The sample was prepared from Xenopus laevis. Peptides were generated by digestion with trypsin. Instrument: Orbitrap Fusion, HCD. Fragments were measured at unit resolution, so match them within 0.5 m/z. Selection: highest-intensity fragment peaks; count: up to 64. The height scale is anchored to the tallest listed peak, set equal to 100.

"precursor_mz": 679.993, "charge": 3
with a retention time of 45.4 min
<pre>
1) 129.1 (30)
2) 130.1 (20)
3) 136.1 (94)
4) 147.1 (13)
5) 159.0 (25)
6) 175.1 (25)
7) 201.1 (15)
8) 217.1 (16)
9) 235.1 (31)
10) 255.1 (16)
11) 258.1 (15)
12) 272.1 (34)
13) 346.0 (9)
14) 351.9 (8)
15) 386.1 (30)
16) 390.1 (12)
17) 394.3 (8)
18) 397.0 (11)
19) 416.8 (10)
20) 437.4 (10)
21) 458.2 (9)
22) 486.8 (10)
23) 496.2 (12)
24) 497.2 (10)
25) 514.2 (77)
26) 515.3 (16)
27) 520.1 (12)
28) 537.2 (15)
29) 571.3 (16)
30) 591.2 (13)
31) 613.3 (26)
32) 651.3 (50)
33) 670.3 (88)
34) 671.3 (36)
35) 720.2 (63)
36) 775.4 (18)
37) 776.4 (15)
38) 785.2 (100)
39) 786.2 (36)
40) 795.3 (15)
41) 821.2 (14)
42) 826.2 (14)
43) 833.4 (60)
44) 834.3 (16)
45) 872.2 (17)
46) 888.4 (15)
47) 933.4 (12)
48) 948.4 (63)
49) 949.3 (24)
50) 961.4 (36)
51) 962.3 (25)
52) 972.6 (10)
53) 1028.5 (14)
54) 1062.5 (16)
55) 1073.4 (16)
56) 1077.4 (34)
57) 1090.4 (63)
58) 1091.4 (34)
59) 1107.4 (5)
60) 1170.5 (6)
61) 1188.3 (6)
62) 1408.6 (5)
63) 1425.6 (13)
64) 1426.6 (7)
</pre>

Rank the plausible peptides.
DFTRAELQEYDGVQNPR
Match probability: 99%
Could also be: nothing close

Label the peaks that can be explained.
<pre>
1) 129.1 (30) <n/a>
2) 130.1 (20) <n/a>
3) 136.1 (94) <imm Y>
4) 147.1 (13) <n/a>
5) 159.0 (25) <n/a>
6) 175.1 (25) <y1>
7) 201.1 (15) <n/a>
8) 217.1 (16) <n/a>
9) 235.1 (31) <a2>
10) 255.1 (16) <y2-NH3>
11) 258.1 (15) <n/a>
12) 272.1 (34) <y2>
13) 346.0 (9) <b3-H2O>
14) 351.9 (8) <n/a>
15) 386.1 (30) <y3>
16) 390.1 (12) <n/a>
17) 394.3 (8) <n/a>
18) 397.0 (11) <n/a>
19) 416.8 (10) <n/a>
20) 437.4 (10) <n/a>
21) 458.2 (9) <n/a>
22) 486.8 (10) <n/a>
23) 496.2 (12) <y4-H2O>
24) 497.2 (10) <n/a>
25) 514.2 (77) <y4>
26) 515.3 (16) <y4 isotope>
27) 520.1 (12) <b4>
28) 537.2 (15) <b9-NH3^2 or b9-H2O^2>
29) 571.3 (16) <n/a>
30) 591.2 (13) <b5>
31) 613.3 (26) <y5>
32) 651.3 (50) <n/a>
33) 670.3 (88) <y6>
34) 671.3 (36) <y6 isotope>
35) 720.2 (63) <b6>
36) 775.4 (18) <n/a>
37) 776.4 (15) <n/a>
38) 785.2 (100) <y7>
39) 786.2 (36) <y7 isotope>
40) 795.3 (15) <n/a>
41) 821.2 (14) <n/a>
42) 826.2 (14) <n/a>
43) 833.4 (60) <b7>
44) 834.3 (16) <b7 isotope>
45) 872.2 (17) <n/a>
46) 888.4 (15) <y15^2>
47) 933.4 (12) <n/a>
48) 948.4 (63) <y8>
49) 949.3 (24) <y8 isotope>
50) 961.4 (36) <b8>
51) 962.3 (25) <b8 isotope>
52) 972.6 (10) <n/a>
53) 1028.5 (14) <n/a>
54) 1062.5 (16) <n/a>
55) 1073.4 (16) <b9-NH3>
56) 1077.4 (34) <y9>
57) 1090.4 (63) <b9>
58) 1091.4 (34) <b9 isotope>
59) 1107.4 (5) <n/a>
60) 1170.5 (6) <n/a>
61) 1188.3 (6) <n/a>
62) 1408.6 (5) <b12-NH3>
63) 1425.6 (13) <b12>
64) 1426.6 (7) <b12 isotope>
</pre>

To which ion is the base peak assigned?
At m/z 785.2: y7, corresponding to the last 7 residues (DGVQNPR), charge 1+.

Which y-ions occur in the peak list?
y1, y2, y3, y4, y5, y6, y7, y8, y9 and y15.

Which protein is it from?
Membrane-associated progesterone receptor component 1 (pgrmc1.L, Q6GQL5), residues 53 to 69.